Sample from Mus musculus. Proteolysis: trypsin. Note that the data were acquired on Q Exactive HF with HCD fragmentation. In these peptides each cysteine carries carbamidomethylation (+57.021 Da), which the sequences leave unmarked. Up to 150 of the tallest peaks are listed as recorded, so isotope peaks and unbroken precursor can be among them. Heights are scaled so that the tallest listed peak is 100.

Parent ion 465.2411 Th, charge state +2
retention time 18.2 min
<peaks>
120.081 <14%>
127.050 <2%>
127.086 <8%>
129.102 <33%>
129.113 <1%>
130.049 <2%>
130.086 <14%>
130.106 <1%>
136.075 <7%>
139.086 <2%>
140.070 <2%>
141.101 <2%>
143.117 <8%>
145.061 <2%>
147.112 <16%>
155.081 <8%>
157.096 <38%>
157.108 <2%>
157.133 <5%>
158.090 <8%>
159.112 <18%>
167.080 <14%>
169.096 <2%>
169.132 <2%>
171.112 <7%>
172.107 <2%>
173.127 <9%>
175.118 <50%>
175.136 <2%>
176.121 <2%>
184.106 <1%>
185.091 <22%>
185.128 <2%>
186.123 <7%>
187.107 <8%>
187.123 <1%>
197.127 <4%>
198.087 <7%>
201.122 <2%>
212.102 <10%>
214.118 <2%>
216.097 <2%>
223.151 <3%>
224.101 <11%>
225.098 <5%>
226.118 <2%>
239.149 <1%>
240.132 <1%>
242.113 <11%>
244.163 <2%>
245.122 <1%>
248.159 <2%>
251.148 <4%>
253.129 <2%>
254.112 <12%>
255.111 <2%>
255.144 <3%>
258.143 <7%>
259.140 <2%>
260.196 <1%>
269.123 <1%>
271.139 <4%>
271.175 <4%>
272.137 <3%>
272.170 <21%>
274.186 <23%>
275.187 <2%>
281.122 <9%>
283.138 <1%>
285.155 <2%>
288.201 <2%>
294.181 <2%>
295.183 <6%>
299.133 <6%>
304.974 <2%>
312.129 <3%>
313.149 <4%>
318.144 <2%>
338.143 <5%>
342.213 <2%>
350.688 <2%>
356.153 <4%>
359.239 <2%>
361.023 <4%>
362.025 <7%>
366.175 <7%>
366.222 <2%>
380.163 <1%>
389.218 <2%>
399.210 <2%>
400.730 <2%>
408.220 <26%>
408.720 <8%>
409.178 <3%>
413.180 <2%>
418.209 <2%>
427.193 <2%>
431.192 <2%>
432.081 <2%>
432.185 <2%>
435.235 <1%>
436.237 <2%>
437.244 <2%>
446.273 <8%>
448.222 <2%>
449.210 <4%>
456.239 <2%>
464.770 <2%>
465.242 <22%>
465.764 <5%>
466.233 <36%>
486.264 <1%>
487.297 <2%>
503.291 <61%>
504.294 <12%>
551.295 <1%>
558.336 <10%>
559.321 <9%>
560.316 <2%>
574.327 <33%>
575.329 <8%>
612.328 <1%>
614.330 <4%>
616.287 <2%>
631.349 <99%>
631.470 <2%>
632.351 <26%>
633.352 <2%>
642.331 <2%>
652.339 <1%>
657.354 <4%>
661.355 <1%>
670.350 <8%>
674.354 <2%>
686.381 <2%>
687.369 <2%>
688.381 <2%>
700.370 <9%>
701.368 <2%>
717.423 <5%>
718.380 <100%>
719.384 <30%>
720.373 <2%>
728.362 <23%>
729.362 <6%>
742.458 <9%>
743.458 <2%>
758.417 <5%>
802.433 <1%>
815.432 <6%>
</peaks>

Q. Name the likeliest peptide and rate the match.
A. GGPSGAGSALR - almost certain

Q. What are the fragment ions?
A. internal SG-H2O (127.050), internal GP-CO (127.086), R immonium (129.113), internal SG (145.061), internal GP (155.081), internal PS-CO (157.096), y1-H2O+ (157.108), internal AL-CO (157.133), y1-NH3+ (158.090), internal PS-H2O (167.080), y1+ (175.118), y1+ 13C (176.121), a3+ (184.106), internal PS (185.091), internal AL (185.128), internal SGA-H2O (198.087), b3+ (212.102), internal SGA (216.097), internal GPS-H2O (224.101), internal GPS (242.113), a4+ (271.139), y2-NH3+ (271.175), b4-H2O+ (281.122), y2+ (288.201), b4+ (299.133), internal PSGA (313.149), b5-H2O+ (338.143), y3-NH3+ (342.213), y8-H2O++ (350.688), b5+ (356.153), y3+ (359.239), y9-H2O++ (399.210), y9++ (408.220), y9++ 13C (408.720), b6-H2O+ (409.178), b6+ (427.193), y4+ (446.273), precursor-H2O++ (456.239), precursor++ (465.242), y5-NH3+ (486.264), y5+ (503.291), y5+ 13C (504.294), y6+ (574.327), y6+ 13C (575.329), y7+ (631.349), y7+ 13C (632.351), y7+ 13C2 (633.352), y8-H2O+ (700.370), y8-H2O+ 13C (701.368), y8+ (718.380), y8+ 13C (719.384), y9+ (815.432)

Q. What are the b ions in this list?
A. b3, b4, b5 and b6.